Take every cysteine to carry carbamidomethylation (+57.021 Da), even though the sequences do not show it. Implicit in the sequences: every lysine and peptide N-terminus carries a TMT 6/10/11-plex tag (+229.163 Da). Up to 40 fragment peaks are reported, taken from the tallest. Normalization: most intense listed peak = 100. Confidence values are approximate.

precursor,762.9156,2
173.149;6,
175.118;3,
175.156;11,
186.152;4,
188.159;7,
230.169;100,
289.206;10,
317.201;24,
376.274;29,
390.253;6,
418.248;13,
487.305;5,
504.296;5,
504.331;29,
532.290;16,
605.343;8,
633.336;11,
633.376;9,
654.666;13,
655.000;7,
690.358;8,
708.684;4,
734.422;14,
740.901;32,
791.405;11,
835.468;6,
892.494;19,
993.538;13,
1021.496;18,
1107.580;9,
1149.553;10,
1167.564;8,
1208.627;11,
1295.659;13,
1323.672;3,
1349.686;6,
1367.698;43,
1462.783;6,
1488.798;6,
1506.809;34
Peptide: STNTGTTEQK, 99%
Mods: only the fixed ones
Elemental formula: C57[13C]8H111N15[15N]2O24
Backbone bonds with an ion: 9 of 9
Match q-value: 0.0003
From protein: Uncharacterized protein (NEMVEDRAFT_v1g243058, A7S5T2)
Order not shown by the fragments: none
Fragment ions:
cleaved tag: 230.169
y2+: 504.331
y1+: 376.274
b1+: 317.201
y6+: 892.494
b8+: 1021.496
b3+: 532.290
y4+: 734.422
b2+: 418.248
y7+: 993.538
y9+: 1208.627
b6+: 791.405
b4+: 633.336
b9+: 1149.553
a1+: 289.206
y8+: 1107.580
y3+: 633.376
b5+: 690.358
a4+: 605.343
y5+: 835.468
a2+: 390.253
a3+: 504.296
y2-NH3+: 487.305

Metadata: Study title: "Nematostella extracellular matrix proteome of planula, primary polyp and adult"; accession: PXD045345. The biological material was derived from Nematostella vectensis. The sample: material: decellularized mesoglea (extracellular matrix). enzyme=trypsin. The mass spectrometer was Q Exactive.